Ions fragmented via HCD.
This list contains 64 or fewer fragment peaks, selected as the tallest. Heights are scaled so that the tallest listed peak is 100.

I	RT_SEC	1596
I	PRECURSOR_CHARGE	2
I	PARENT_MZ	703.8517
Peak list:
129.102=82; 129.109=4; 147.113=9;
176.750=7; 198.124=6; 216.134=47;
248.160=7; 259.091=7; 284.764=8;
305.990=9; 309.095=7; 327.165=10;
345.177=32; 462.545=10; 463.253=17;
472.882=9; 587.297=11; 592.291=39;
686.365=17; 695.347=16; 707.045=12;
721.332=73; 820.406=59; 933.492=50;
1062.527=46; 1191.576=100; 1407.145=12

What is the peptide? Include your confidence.
SKEELVEESQTK (confidence 99%)

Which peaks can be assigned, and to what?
{"y1": 147.113, "y2": 248.160, "y4": 463.253, "y5": 592.291, "y6": 721.332, "y7": 820.406, "y8": 933.492, "y9": 1062.527, "y10": 1191.576, "b2": 216.134, "b3": 345.177, "b5": 587.297, "b6": 686.365, "y1-H2O": 129.102, "b2-H2O": 198.124, "b3-H2O": 327.165, "p-NH3++": 695.347, "internal EE": 259.091}

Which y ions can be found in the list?
y1, y2, y4, y5, y6, y7, y8, y9 and y10.